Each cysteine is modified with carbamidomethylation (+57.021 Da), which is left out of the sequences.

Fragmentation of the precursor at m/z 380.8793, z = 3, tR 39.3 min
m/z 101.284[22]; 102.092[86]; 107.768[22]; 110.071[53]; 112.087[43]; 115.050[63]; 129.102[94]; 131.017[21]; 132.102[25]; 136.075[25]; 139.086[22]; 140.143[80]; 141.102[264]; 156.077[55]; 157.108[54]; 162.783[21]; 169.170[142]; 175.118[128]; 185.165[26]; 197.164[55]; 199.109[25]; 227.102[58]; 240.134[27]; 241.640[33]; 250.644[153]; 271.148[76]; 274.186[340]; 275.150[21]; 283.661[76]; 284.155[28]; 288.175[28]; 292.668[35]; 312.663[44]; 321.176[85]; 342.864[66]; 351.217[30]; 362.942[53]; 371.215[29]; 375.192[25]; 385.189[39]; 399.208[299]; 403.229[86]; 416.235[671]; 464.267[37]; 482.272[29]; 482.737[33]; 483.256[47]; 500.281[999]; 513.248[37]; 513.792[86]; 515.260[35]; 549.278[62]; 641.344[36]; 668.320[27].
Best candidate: RNQK[GG]PEVR [confident]
Precursor mass error: +0.1 ppm; Bond coverage: 6 of 7; From protein: Large ribosomal subunit protein eL24 (RPL24, P83731)
What each peak is: 175.118 = y1, 274.186 = y2, 403.229 = y3, 500.281 = y4, 250.644 = y4^2, 271.148 = b2, 399.208 = b3, 641.344 = b4, 321.176 = b4^2, 157.108 = y1-18, 482.272 = y4-18, 483.256 = y4-17, 241.640 = y4-18^2, 312.663 = b4-17^2, 371.215 = a3, 199.109 = internal PE-28, 227.102 = internal PE, 112.087 = imm(R-17)

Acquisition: Species: Homo sapiens. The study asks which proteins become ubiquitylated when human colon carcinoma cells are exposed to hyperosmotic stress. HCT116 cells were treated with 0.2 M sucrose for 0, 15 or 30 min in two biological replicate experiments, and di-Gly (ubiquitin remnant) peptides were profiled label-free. The proteins underwent trypsin digestion. Which instrument? Q Exactive.